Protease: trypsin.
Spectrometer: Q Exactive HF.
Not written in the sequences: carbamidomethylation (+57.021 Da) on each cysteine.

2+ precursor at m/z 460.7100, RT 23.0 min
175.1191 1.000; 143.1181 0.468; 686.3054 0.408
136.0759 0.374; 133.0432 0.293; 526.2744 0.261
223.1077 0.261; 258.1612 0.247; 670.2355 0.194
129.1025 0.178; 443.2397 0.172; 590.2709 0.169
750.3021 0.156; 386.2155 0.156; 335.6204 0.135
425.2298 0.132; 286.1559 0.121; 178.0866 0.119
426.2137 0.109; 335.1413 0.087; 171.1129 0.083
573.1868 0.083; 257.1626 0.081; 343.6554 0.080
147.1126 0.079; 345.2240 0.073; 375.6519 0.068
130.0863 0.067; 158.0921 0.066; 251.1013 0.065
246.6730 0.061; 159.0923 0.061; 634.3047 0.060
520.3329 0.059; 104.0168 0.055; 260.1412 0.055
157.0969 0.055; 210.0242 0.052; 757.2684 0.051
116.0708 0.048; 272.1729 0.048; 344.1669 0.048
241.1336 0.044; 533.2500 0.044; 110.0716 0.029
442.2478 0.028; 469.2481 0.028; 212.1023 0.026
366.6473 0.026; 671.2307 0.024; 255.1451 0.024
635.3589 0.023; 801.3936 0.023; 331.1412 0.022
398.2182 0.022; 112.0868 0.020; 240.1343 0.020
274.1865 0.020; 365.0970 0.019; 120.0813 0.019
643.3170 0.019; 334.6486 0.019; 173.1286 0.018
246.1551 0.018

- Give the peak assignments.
  imm(R-17) at 112.0868, imm(C(cam)) at 133.0432, a2 at 143.1181, y1-17 at 158.0921, b2 at 171.1129, y1 at 175.1191, internal GGP at 212.1023, y2-17 at 255.1451, y2 at 272.1729, b3 at 331.1412, y7-64^2+ at 343.6554, internal CGM[Oxidation] at 365.0970, y7^2+ at 375.6519, y4 at 386.2155, y5-64 at 469.2481, y6-64 at 526.2744, y5 at 533.2500, y6 at 590.2709, y7-64 at 686.3054, y7 at 750.3021

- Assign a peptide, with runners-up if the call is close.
  1. GLCGM[Oxidation]GGPR [99%]

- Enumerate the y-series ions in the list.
  y1, y2, y4, y5, y6 and y7.